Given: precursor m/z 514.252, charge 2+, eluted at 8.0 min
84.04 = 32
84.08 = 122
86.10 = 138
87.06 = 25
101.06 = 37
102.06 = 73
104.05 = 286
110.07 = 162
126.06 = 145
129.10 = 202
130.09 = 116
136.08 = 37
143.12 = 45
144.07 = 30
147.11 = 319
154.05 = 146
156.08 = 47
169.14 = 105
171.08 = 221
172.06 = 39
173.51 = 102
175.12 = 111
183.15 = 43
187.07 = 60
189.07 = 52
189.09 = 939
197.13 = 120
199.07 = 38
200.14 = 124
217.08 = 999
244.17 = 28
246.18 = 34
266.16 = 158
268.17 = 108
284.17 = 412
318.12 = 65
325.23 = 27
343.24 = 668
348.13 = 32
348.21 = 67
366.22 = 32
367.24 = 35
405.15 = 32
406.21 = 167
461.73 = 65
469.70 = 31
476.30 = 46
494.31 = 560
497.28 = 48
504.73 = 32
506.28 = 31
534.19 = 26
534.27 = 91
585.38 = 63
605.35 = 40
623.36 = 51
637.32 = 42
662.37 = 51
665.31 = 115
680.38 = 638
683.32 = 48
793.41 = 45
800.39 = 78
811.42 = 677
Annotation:
  147.11 y1
  284.17 y2
  494.31 y4
  623.36 y5
  680.38 y6
  811.42 y7
  406.21 y7++
  217.08 b2
  348.13 b3
  405.15 b4
  534.19 b5
  129.10 y1-H2O
  130.09 y1-NH3
  266.16 y2-H2O
  476.30 y4-H2O
  605.35 y5-H2O
  662.37 y6-H2O
  793.41 y7-H2O
  461.73 y8-H2O++
  199.07 b2-H2O
  189.09 a2
  187.07 internal-GE
  189.07 internal-MG
  318.12 internal-EMG
  348.21 internal-PIH
  84.04 immonium E-H2O
  84.08 immonium K-NH3
  86.10 immonium L/I
  102.06 immonium E
  104.05 immonium M
  110.07 immonium H
Top candidate: SEMGEPIHK
Match confidence: 99%
Molecular formula: C43H70N12O15S | Matched intensity: 70% | Bond coverage: 6 of 8 | Source protein: Fatty acid synthase subunit beta (FAS1, P07149) | Measured neutral mass: 1026.489 Da | Order not shown by the fragments: S1-E2, P6-I7

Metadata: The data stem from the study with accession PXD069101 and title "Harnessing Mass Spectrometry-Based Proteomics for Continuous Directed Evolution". The sample material stems from Saccharomyces cerevisiae. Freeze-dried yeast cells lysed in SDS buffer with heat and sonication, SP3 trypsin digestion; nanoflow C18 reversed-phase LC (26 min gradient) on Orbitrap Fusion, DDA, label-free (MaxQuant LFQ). The protein sample was treated with trypsin for digestion. Fragmentation mode: HCD.